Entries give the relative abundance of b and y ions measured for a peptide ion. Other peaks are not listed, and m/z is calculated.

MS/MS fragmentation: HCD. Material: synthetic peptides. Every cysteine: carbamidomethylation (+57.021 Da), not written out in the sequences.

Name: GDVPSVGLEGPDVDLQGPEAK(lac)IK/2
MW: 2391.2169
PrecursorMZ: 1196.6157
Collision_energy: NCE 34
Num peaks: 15
147.113 26 y1
260.197 17 y2
272.124 18 b3
456.209 22 b5
460.313 36 y3
555.277 36 b6
757.445 67 y6
814.467 96 y7
1055.609 65 y9
1170.636 59 y10
1269.705 25 y11
1481.785 43 y13
1538.806 100 y14
1667.849 35 y15
1837.954 51 y17

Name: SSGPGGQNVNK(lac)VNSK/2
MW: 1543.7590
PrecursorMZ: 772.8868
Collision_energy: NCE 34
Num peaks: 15
147.113 58 y1
232.093 13 b3
234.145 55 y2
348.188 100 y3
447.256 32 y4
647.372 21 y5
657.344 45 y12++
685.855 17 y13++
761.415 47 y6
784.358 7 b9
860.484 23 y7
974.527 31 y8
1159.607 10 y10
1216.628 26 y11
1313.681 8 y12

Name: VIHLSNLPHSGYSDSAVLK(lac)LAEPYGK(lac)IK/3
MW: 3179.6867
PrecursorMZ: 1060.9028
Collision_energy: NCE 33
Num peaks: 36
147.113 6 y1
213.160 2 b2
260.197 6 y2
350.219 46 b3
460.313 7 y3
463.303 10 b4
489.269 2 y8++
506.290 2 b9++
517.334 15 y4
550.335 5 b5
645.869 2 y10++
659.849 2 b12++
664.378 7 b6
680.398 5 y5
703.365 2 b13++
760.878 8 b14++
777.451 100 y6
777.462 100 b7
804.394 11 b15++
839.913 37 b16++
888.493 13 y15++
889.447 33 b17++
906.493 22 y7
945.989 14 b18++
977.530 54 y8
1046.047 15 b19++
1090.614 44 y9
1102.589 6 b20++
1202.623 3 y21++
1202.629 3 b22++
1290.730 24 y10
1403.814 19 y11
1502.883 6 y12
1678.818 5 b16
1777.887 5 b17
1890.971 6 b18

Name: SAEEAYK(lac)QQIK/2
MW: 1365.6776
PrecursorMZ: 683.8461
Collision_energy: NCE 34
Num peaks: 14
147.113 64 y1
159.076 100 b2
260.197 19 y2
288.119 47 b3
388.255 26 y3
417.162 15 b4
426.193 5 b7++
488.199 9 b5
516.314 43 y4
716.430 90 y5
879.493 83 y6
950.531 95 y7
1079.573 61 y8
1208.616 21 y9

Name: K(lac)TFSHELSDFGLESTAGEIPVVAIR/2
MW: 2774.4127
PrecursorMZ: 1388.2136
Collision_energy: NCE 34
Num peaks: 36
175.119 34 y1
288.203 10 y2
302.171 15 b2
359.240 22 y3
449.239 12 b3
458.309 15 y4
536.271 7 b4
557.377 4 y5
654.430 100 y6
673.330 32 b5
767.514 32 y7
782.370 1 b13++
802.373 69 b6
887.473 11 y17++
896.556 8 y8
915.457 29 b7
953.578 25 y9
1002.489 9 b8
1024.615 20 y10
1117.516 31 b9
1120.582 4 y21++
1125.663 16 y11
1164.098 2 y22++
1212.695 42 y12
1264.584 11 b10
1321.606 11 b11
1341.737 28 y13
1434.690 6 b12
1454.821 11 y14
1511.843 44 y15
1563.733 6 b13
1650.765 2 b14
1658.911 37 y16
1773.938 14 y17
1860.970 25 y18
1974.054 17 y19

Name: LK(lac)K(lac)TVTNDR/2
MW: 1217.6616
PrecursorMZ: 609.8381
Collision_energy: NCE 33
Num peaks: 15
175.119 12 y1
290.146 2 y2
314.207 26 b2
404.189 4 y3
453.238 2 y7++
505.237 18 y4
514.324 9 b3
553.296 14 y8++
604.305 17 y5
615.371 1 b4
705.353 64 y6
714.440 1 b5
815.487 1 b6
905.469 100 y7
1105.585 7 y8

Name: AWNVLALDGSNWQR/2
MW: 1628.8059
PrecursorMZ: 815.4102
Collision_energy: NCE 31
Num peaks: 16
175.119 49 y1
258.124 56 b2
372.167 39 b3
488.236 3 y8++
489.257 9 y3
580.296 8 y10++
584.319 9 b5
603.300 20 y4
747.353 47 y6
768.440 8 b7
862.380 24 y7
975.464 100 y8
1046.501 52 y9
1159.585 55 y10
1372.697 12 y12
1455.702 7 b13

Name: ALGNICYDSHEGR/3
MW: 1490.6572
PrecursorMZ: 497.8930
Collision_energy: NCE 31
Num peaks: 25
175.119 13 y1
181.095 2 y3++
185.128 88 b2
232.140 40 y2
242.150 11 b3
249.625 4 y4++
293.141 25 y5++
350.654 4 y6++
356.193 7 b4
361.183 26 y3
432.186 32 y7++
469.277 3 b5
512.201 99 y8++
566.248 1 b10++
568.743 52 y9++
585.274 57 y5
625.765 12 y10++
629.308 1 b6
654.275 92 y11++
700.301 62 y6
710.817 7 y12++
863.364 100 y7
907.398 1 b8
1023.395 89 y8
1136.479 12 y9